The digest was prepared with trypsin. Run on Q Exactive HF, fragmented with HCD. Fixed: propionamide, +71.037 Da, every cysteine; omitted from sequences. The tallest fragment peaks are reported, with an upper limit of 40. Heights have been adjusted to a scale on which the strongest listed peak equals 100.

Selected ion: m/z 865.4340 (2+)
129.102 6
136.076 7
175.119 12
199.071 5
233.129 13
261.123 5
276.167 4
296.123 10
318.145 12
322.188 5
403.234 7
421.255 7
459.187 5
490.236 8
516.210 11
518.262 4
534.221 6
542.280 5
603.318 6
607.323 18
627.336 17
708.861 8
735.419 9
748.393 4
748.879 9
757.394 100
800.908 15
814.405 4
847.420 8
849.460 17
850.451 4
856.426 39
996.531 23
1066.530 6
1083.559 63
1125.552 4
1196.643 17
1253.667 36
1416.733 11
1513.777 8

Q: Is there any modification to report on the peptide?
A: The answer is no.

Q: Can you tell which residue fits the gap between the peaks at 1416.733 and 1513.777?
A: The match is proline (P): gap 97.044, residue mass 97.053.

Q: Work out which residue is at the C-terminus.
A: R, that is, arginine.

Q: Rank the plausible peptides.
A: {"ESPYGLSFNKGEVFR": "99%"}

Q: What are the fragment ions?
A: imm Y at 136.076, y1+ at 175.119, b2-H2O+ at 199.071, int PY-CO at 233.129, int PY at 261.123, b3-H2O+ at 296.123, int PYG at 318.145, y2+ at 322.188, y3+ at 421.255, b4-H2O+ at 459.187, b5-H2O+ at 516.210, int PYGLS at 518.262, b5+ at 534.221, y9++ at 542.280, y5+ at 607.323, y11++ at 627.336, y12++ at 708.861, y6+ at 735.419, y13-H2O++ at 748.393, y13-NH3++ at 748.879, y13++ at 757.394, y14++ at 800.908, y7+ at 849.460, parent-H2O++ at 856.426, y8+ at 996.531, y9-NH3+ at 1066.530, y9+ at 1083.559, y10+ at 1196.643, y11+ at 1253.667, y12+ at 1416.733, y13+ at 1513.777

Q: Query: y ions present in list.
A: y1, y2, y3, y5, y6, y7, y8, y9, y10, y11, y12, y13 and y14.

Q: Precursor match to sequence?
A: The calculated m/z comes out at 865.4308, for an error of +3.6 ppm.

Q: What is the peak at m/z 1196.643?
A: At m/z 1196.643: y10+, corresponding to the last 10 residues (LSFNKGEVFR), charge 1+.